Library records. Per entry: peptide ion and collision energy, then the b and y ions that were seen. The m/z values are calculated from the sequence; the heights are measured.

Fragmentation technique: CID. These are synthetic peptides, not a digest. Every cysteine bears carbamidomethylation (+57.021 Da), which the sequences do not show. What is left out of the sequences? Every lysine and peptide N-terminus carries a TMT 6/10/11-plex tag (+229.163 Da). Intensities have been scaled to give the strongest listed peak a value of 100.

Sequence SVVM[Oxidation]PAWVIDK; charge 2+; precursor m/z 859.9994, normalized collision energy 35
317.202 : 12 [b1+]
376.276 : 100 [y1+]
416.271 : 27 [b2+]
491.303 : 23 [y2+]
515.339 : 42 [b3+]
604.387 : 23 [y3+]
652.368 : 8 [y9++]
662.374 : 46 [b4+]
703.455 : 27 [y4+]
759.427 : 4 [b5+]
830.464 : 62 [b6+]
889.534 : 19 [y5+]
960.572 : 4 [y6+]
1016.544 : 19 [b7+]
1057.624 : 77 [y7+]
1115.612 : 15 [b8+]
1204.660 : 15 [y8+]
1228.696 : 12 [b9+]
1303.728 : 12 [y9+]
1343.723 : 54 [b10+]

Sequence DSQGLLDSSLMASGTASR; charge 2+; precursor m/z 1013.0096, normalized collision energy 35
345.197 : 10 [b1+]
432.229 : 5 [b2+]
434.236 : 1 [y4+]
491.257 : 3 [y5+]
560.288 : 11 [b3+]
578.289 : 5 [y6+]
617.309 : 13 [b4+]
649.326 : 8 [y7+]
730.393 : 19 [b5+]
780.367 : 9 [y8+]
840.915 : 1 [y17++]
843.477 : 16 [b6+]
893.451 : 6 [y9+]
958.504 : 93 [b7+]
980.483 : 40 [y10+]
1045.536 : 6 [b8+]
1067.515 : 100 [y11+]
1132.568 : 4 [b9+]
1182.542 : 19 [y12+]
1245.652 : 8 [b10+]
1295.626 : 16 [y13+]
1376.693 : 7 [b11+]
1408.710 : 5 [y14+]
1447.730 : 8 [b12+]
1465.732 : 13 [y15+]
1534.762 : 3 [b13+]
1591.783 : 1 [b14+]
1593.790 : 2 [y16+]
1680.822 : 16 [y17+]
1692.831 : 1 [b15+]
1850.900 : 4 [b17+]

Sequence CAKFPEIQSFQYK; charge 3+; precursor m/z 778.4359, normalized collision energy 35
376.276 : 27 [y1+]
390.201 : 4 [b1+]
409.752 : 10 [b3++]
461.238 : 5 [b2+]
483.286 : 26 [b4++]
515.282 : 2 [y6++]
531.812 : 4 [b5++]
539.339 : 37 [y2+]
596.333 : 100 [b6++]
636.345 : 2 [y8++]
652.875 : 32 [b7++]
667.398 : 30 [y3+]
684.872 : 5 [y9++]
716.905 : 93 [b8++]
760.421 : 50 [b9++]
814.466 : 23 [y4+]
818.496 : 5 [b3+]
833.955 : 19 [b10++]
897.984 : 56 [b11++]
901.498 : 44 [y5+]
937.035 : 9 [y11++]
965.564 : 14 [b4+]
972.553 : 14 [y12++]
979.516 : 12 [b12++]
1029.557 : 23 [y6+]
1062.617 : 2 [b5+]
1142.641 : 19 [y7+]
1191.660 : 7 [b6+]
1271.683 : 3 [y8+]
1304.744 : 5 [b7+]
1368.736 : 17 [y9+]
1432.802 : 2 [b8+]
1515.804 : 2 [y10+]

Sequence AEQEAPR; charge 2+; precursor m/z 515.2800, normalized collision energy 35
175.119 : 14 [y1+]
272.172 : 10 [y2+]
300.659 : 1 [y5++]
301.207 : 9 [b1+]
343.209 : 65 [y3+]
430.250 : 26 [b2+]
472.251 : 5 [y4+]
558.308 : 13 [b3+]
600.310 : 25 [y5+]
687.351 : 100 [b4+]
729.353 : 10 [y6+]
758.388 : 66 [b5+]
855.441 : 9 [b6+]

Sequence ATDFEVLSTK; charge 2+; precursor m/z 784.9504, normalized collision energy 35
301.207 : 11 [b1+]
376.276 : 16 [y1+]
402.255 : 8 [b2+]
477.323 : 19 [y2+]
517.282 : 100 [b3+]
564.355 : 39 [y3+]
664.350 : 14 [b4+]
677.440 : 42 [y4+]
793.393 : 32 [b5+]
892.461 : 38 [b6+]
905.551 : 15 [y6+]
1005.545 : 29 [b7+]
1052.619 : 92 [y7+]
1092.578 : 7 [b8+]
1167.646 : 10 [y8+]
1193.625 : 2 [b9+]
1268.694 : 17 [y9+]

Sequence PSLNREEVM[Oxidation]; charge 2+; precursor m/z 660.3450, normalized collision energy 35
265.122 : 3 [y2+]
399.245 : 8 [b5++]
414.255 : 5 [b2+]
463.766 : 14 [b6++]
523.207 : 1 [y4+]
527.339 : 11 [b3+]
528.288 : 100 [b7++]
577.822 : 88 [b8++]
641.382 : 7 [b4+]
679.308 : 2 [y5+]
793.351 : 5 [y6+]
797.483 : 3 [b5+]
906.435 : 3 [y7+]
926.526 : 2 [b6+]
993.467 : 3 [y8+]
1055.568 : 6 [b7+]
1154.637 : 8 [b8+]

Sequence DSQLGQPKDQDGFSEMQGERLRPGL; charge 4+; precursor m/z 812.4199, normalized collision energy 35
286.176 : 4 [y3+]
299.847 : 1 [y8+++]
345.197 : 13 [b1+]
356.235 : 5 [y6++]
386.213 : 1 [y10+++]
432.229 : 3 [b2+]
442.277 : 4 [y4+]
449.267 : 3 [y8++]
513.296 : 3 [y9++]
555.361 : 5 [y5+]
560.288 : 15 [b3+]
578.816 : 32 [y10++]
643.338 : 3 [y11++]
645.639 : 4 [y17+++]
656.885 : 13 [b8++]
673.372 : 14 [b4+]
686.854 : 4 [y12++]
711.462 : 4 [y6+]
714.398 : 39 [b9++]
730.393 : 16 [b5+]
760.388 : 6 [y13++]
764.725 : 5 [y18+++]
778.428 : 13 [b10++]
788.899 : 100 [y14++]
797.076 : 61 [y19+++]
835.941 : 44 [b11++]
839.762 : 3 [y20+++]
840.505 : 3 [y7+]
846.412 : 5 [y15++]
858.452 : 33 [b6+]
864.452 : 10 [b12++]
896.464 : 9 [y22+++]
897.526 : 4 [y8+]
898.106 : 6 [b20+++]
910.441 : 22 [y16++]
935.801 : 19 [b21+++]
937.986 : 10 [b13++]
939.150 : 5 [y23+++]
955.505 : 1 [b7+]
967.955 : 41 [y17++]
981.502 : 4 [b14++]
987.834 : 5 [b22+++]
1020.185 : 5 [b23+++]
1025.585 : 28 [y9+]
1039.193 : 3 [b24+++]
1046.023 : 18 [b15++]
1111.544 : 5 [b16++]
1156.625 : 1 [y10+]
1175.573 : 3 [b17++]
1195.110 : 13 [y19++]
1268.605 : 9 [b19++]
1287.650 : 1 [y21++]
1372.700 : 1 [y12+]
1576.790 : 1 [y14+]